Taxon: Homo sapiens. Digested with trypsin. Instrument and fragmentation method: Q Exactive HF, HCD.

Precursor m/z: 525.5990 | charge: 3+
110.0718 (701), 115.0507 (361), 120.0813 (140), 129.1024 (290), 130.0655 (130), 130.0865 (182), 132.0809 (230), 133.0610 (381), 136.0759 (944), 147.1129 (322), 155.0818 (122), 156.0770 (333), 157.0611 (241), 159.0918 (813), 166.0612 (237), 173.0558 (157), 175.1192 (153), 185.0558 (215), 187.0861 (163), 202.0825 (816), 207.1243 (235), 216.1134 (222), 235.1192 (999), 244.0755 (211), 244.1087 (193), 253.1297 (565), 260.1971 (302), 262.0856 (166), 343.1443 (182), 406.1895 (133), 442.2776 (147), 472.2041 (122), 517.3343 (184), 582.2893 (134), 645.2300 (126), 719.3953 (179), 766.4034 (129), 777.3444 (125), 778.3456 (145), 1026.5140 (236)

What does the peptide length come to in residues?
Residue count: 15.

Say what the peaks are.
147.1129 y1+
260.1971 y2+
517.3343 y5+
719.3953 y7+
1026.5140 y10+
582.2893 y11++
202.0825 b2+
129.1024 y1-H2O+
130.0865 y1-NH3+
185.0558 b2-NH3+
110.0718 imm(H)
136.0759 imm(Y)

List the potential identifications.
SNLPHSGYSDSAVLK
ID confidence: near certain

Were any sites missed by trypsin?
Missed sites: 0.

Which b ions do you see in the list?
b2.